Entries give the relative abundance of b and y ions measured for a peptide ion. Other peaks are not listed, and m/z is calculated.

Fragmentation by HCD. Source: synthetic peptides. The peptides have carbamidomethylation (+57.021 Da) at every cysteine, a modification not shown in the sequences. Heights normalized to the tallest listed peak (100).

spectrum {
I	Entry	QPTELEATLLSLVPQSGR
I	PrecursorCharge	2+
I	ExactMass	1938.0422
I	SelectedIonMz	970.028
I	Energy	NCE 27
mz:544.28 I:100 ion:y5 | mz:843.47 I:32 ion:y8 | mz:956.55 I:26 ion:y9
mz:643.35 I:21 ion:y6 | mz:1069.64 I:13 ion:y10 | mz:1170.68 I:12 ion:y11
mz:1241.72 I:12 ion:y12 | mz:756.44 I:10 ion:y7 | mz:1370.76 I:8 ion:y13
mz:1096.59 I:6 ion:b10 | mz:1395.77 I:5 ion:b13 | mz:983.50 I:5 ion:b9
mz:698.34 I:4 ion:b6 | mz:870.42 I:3 ion:b8 | mz:769.37 I:3 ion:b7
mz:569.29 I:3 ion:b5 | mz:319.17 I:2 ion:y3 | mz:1483.85 I:2 ion:y14
mz:232.14 I:2 ion:y2 | mz:1183.62 I:2 ion:b11 | mz:456.21 I:2 ion:b4
mz:1296.70 I:1 ion:b12 | mz:226.12 I:1 ion:b2 | mz:327.17 I:1 ion:b3
mz:447.23 I:1 ion:y4 | mz:175.12 I:1 ion:y1 | mz:1612.89 I:1 ion:y15
mz:906.00 I:1 ion:y17 2+ | mz:1713.94 I:1 ion:y16
}

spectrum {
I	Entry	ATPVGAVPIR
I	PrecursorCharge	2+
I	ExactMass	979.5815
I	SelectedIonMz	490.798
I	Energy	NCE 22
mz:404.76 I:100 ion:y8 2+ | mz:612.38 I:12 ion:y6 | mz:808.50 I:6 ion:y8
mz:173.09 I:3 ion:b2 | mz:711.45 I:2 ion:y7 | mz:385.26 I:2 ion:y3
mz:555.36 I:1 ion:y5 | mz:455.28 I:1 ion:y9 2+ | mz:484.32 I:1 ion:y4
mz:369.21 I:1 ion:b4 | mz:426.23 I:1 ion:b5 | mz:270.14 I:1 ion:b3
mz:497.27 I:1 ion:b6 | mz:175.12 I:1 ion:y1
}

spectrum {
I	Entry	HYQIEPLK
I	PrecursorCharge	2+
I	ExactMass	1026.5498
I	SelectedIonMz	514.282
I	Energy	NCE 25
mz:357.25 I:100 ion:y3 | mz:671.31 I:96 ion:b5 | mz:301.13 I:94 ion:b2
mz:890.50 I:79 ion:y7 | mz:727.43 I:63 ion:y6 | mz:147.11 I:62 ion:y1
mz:881.45 I:39 ion:b7 | mz:542.27 I:23 ion:b4 | mz:336.16 I:16 ion:b5 2+
mz:599.38 I:15 ion:y5 | mz:429.19 I:15 ion:b3 | mz:384.69 I:14 ion:b6 2+
mz:486.29 I:11 ion:y4 | mz:260.20 I:9 ion:y2 | mz:445.75 I:6 ion:y7 2+
mz:768.37 I:6 ion:b6 | mz:271.64 I:1 ion:b4 2+ | mz:441.23 I:1 ion:b7 2+
}

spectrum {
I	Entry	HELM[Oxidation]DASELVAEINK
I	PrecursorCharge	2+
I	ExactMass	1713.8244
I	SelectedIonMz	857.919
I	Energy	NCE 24
mz:267.11 I:100 ion:b2 | mz:1448.73 I:74 ion:y13 | mz:574.32 I:52 ion:y5
mz:1141.52 I:47 ion:b10 | mz:261.16 I:42 ion:y2 | mz:1341.60 I:42 ion:b12
mz:571.26 I:33 ion:b10 2+ | mz:374.24 I:31 ion:y3 | mz:1454.68 I:29 ion:b13
mz:503.28 I:26 ion:y4 | mz:1073.58 I:26 ion:y10 | mz:606.78 I:24 ion:b11 2+
mz:642.26 I:22 ion:b5 | mz:1002.55 I:22 ion:y9 | mz:1335.65 I:20 ion:y12
mz:380.19 I:20 ion:b3 | mz:1188.61 I:18 ion:y11 | mz:713.29 I:18 ion:b6
mz:1042.45 I:18 ion:b9 | mz:1212.56 I:16 ion:b11 | mz:1577.77 I:15 ion:y14
mz:671.30 I:15 ion:b12 2+ | mz:673.39 I:14 ion:y6 | mz:147.11 I:14 ion:y1
mz:521.73 I:12 ion:b9 2+ | mz:789.39 I:11 ion:y14 2+ | mz:786.47 I:10 ion:y7
mz:527.23 I:9 ion:b4 | mz:929.37 I:9 ion:b8
}

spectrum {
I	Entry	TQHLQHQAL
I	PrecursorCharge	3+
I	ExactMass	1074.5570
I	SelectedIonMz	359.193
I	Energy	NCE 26
mz:437.22 I:100 ion:b7 2+ | mz:132.10 I:53 ion:y1 | mz:373.19 I:46 ion:b6 2+
mz:472.74 I:33 ion:b8 2+ | mz:745.37 I:26 ion:b6 | mz:367.17 I:18 ion:b3
mz:423.73 I:17 ion:y7 2+ | mz:230.11 I:16 ion:b2 | mz:608.32 I:13 ion:b5
mz:203.14 I:12 ion:y2 | mz:480.26 I:10 ion:b4 | mz:487.76 I:6 ion:y8 2+
mz:468.26 I:6 ion:y4 | mz:709.40 I:5 ion:y6 | mz:596.32 I:4 ion:y5
mz:184.09 I:1 ion:b3 2+ | mz:304.66 I:1 ion:b5 2+
}

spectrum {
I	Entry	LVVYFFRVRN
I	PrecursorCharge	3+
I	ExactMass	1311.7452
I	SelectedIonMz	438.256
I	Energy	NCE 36
mz:550.80 I:100 ion:y8 2+ | mz:600.34 I:34 ion:y9 2+ | mz:501.27 I:29 ion:y7 2+
mz:213.16 I:25 ion:b2 | mz:838.47 I:8 ion:y6 | mz:419.74 I:8 ion:y6 2+
mz:1001.53 I:5 ion:y7 | mz:388.23 I:4 ion:y3 | mz:289.16 I:4 ion:y2
}

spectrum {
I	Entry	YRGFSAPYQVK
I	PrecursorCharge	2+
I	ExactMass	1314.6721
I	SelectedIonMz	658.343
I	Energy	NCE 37
mz:682.33 I:100 ion:b6 | mz:942.45 I:50 ion:b8 | mz:1070.51 I:40 ion:b9
mz:147.11 I:37 ion:y1 | mz:390.20 I:32 ion:b7 2+ | mz:246.18 I:23 ion:y2
mz:611.29 I:8 ion:b5 | mz:634.36 I:8 ion:y5 | mz:320.17 I:7 ion:b2
mz:341.67 I:4 ion:b6 2+ | mz:374.24 I:4 ion:y3 | mz:779.38 I:4 ion:b7
mz:1169.57 I:3 ion:b10 | mz:996.51 I:3 ion:y9 | mz:471.73 I:3 ion:b8 2+
mz:524.26 I:2 ion:b4 | mz:537.30 I:2 ion:y4 | mz:705.39 I:2 ion:y6
mz:535.76 I:2 ion:b9 2+ | mz:792.43 I:1 ion:y7 | mz:377.19 I:1 ion:b3
mz:585.29 I:1 ion:b10 2+ | mz:576.81 I:1 ion:y10 2+
}

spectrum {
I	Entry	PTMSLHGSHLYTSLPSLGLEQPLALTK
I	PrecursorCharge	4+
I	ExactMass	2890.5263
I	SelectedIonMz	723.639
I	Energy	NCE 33
mz:642.42 I:100 ion:y6 | mz:899.52 I:38 ion:y8 | mz:763.38 I:37 ion:b14 2+
mz:706.84 I:30 ion:b13 2+ | mz:940.47 I:27 ion:b18 2+ | mz:248.16 I:23 ion:y2
mz:1069.63 I:23 ion:y10 | mz:432.28 I:21 ion:y4 | mz:770.48 I:21 ion:y7
mz:855.42 I:18 ion:b16 2+ | mz:612.80 I:18 ion:b11 2+ | mz:531.26 I:18 ion:b10 2+
mz:361.24 I:17 ion:y3 | mz:723.40 I:17 ion:y20 3+ | mz:663.32 I:15 ion:b12 2+
mz:321.71 I:12 ion:y6 2+ | mz:147.11 I:9 ion:y1 | mz:1525.75 I:9 ion:b14
mz:1061.52 I:7 ion:b10 | mz:1061.54 I:7 ion:b20 2+ | mz:474.72 I:7 ion:b9 2+
mz:1012.60 I:7 ion:y9 | mz:199.11 I:7 ion:b2 | mz:667.32 I:6 ion:b6
mz:545.37 I:5 ion:y5 | mz:627.32 I:4 ion:b18 3+ | mz:948.44 I:4 ion:b9
mz:898.48 I:4 ion:y25 3+ | mz:1224.58 I:4 ion:b11 | mz:683.90 I:4 ion:y13 2+
mz:811.90 I:4 ion:b15 2+ | mz:570.62 I:3 ion:b16 3+ | mz:417.18 I:3 ion:b4
mz:1269.74 I:3 ion:y12 | mz:997.01 I:2 ion:b19 2+ | mz:471.56 I:2 ion:b13 3+
mz:911.96 I:2 ion:b17 2+ | mz:1412.66 I:2 ion:b13 | mz:1125.56 I:2 ion:b21 2+
mz:1325.63 I:2 ion:b12 | mz:530.26 I:2 ion:b5 | mz:811.38 I:2 ion:b8
mz:1182.71 I:2 ion:y11 | mz:1366.79 I:2 ion:y13 | mz:330.15 I:2 ion:b3
}

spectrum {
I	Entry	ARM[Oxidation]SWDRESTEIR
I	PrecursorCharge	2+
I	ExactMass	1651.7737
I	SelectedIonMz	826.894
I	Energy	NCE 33
mz:288.20 I:100 ion:y2 | mz:890.47 I:60 ion:y7 | mz:175.12 I:47 ion:y1
mz:763.32 I:45 ion:b6 | mz:734.37 I:25 ion:y6 | mz:605.33 I:22 ion:y5
mz:739.84 I:17 ion:b12 2+ | mz:228.15 I:11 ion:b2 | mz:445.74 I:9 ion:y7 2+
mz:1365.59 I:8 ion:b11 | mz:518.29 I:7 ion:y4 | mz:648.29 I:5 ion:b5
mz:639.81 I:5 ion:y10 2+ | mz:683.30 I:5 ion:b11 2+ | mz:713.33 I:5 ion:y11 2+
mz:1278.61 I:4 ion:y10 | mz:375.18 I:4 ion:b3
}

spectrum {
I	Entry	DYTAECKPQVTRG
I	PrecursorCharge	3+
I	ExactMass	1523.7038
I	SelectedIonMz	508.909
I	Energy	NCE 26
mz:623.81 I:100 ion:y11 2+ | mz:573.29 I:59 ion:y10 2+ | mz:537.77 I:28 ion:y9 2+
mz:657.37 I:18 ion:y6 | mz:473.25 I:18 ion:y8 2+ | mz:279.10 I:17 ion:b2
mz:380.15 I:7 ion:b3 | mz:329.19 I:3 ion:y6 2+ | mz:393.24 I:3 ion:y7 2+
mz:333.19 I:2 ion:y3 | mz:785.46 I:2 ion:y7 | mz:432.26 I:1 ion:y4
mz:560.32 I:1 ion:y5 | mz:945.49 I:1 ion:y8 | mz:451.18 I:1 ion:b4
mz:232.14 I:1 ion:y2 | mz:1074.54 I:1 ion:y9 | mz:705.35 I:1 ion:y12 2+
mz:580.22 I:1 ion:b5
}

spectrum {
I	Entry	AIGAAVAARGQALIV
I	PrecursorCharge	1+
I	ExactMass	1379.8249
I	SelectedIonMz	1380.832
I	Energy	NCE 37
mz:313.19 I:100 ion:b4 | mz:384.22 I:75 ion:b5 | mz:242.15 I:69 ion:b3
mz:483.29 I:61 ion:b6 | mz:781.47 I:46 ion:b9 | mz:554.33 I:43 ion:b7
mz:966.55 I:20 ion:b11 | mz:838.49 I:18 ion:b10 | mz:625.37 I:17 ion:b8
mz:185.13 I:17 ion:b2 | mz:1263.75 I:15 ion:b14
}